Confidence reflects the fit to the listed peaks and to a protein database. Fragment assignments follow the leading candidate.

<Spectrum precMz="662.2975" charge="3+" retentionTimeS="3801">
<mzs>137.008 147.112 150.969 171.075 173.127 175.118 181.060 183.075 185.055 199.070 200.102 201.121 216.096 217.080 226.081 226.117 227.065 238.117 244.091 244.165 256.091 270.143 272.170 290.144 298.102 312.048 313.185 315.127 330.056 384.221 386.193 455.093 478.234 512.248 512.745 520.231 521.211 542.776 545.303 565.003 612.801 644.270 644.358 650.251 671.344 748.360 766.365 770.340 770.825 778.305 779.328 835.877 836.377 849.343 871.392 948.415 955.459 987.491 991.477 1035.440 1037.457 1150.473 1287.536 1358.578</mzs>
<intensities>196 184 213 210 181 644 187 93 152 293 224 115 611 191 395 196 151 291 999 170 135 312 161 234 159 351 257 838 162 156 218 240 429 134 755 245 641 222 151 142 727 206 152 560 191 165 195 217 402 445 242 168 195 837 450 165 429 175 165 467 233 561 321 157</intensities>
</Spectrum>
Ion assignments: {"y1": 175.118, "int(QA)": 200.102, "a2": 216.096, "b2-18": 226.081, "b2-17": 227.065, "b2": 244.091, "b3-17": 298.102, "int(AIQ)": 313.185, "b3": 315.127, "int(AIQA)": 384.221, "y4": 521.211, "y11^2": 644.270, "y5": 650.251, "y14-18^2": 770.340, "y14-17^2": 770.825, "y6": 778.305, "y14^2": 779.328, "y15^2": 835.877, "y15^2 isotope": 836.377, "y7": 849.343, "y16^2": 871.392, "y8": 948.415, "y9": 1035.440, "b10": 1037.457, "y10": 1150.473, "y11": 1287.536, "y12": 1358.578}
Sequence: NEAIQAAHDSVAQEGQ(+0.98)C(+57.02)R [95%]
Precursor error: +0.1 ppm
Backbone bonds with an ion: 13 of 17
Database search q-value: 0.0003
Protein match: Ubiquitin carboxyl-terminal hydrolase isozyme L1 (Uchl1, Q00981)
Position in protein: 136-153
Taxon: Rattus norvegicus
Residues whose order the peaks leave open: N1-E2, Q5-A6, G15-C17

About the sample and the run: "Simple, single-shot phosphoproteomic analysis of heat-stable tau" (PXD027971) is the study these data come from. Organisms in this study: Macaca mulatta and Rattus norvegicus. Digestion was done with trypsin. Source instrument: Q Exactive.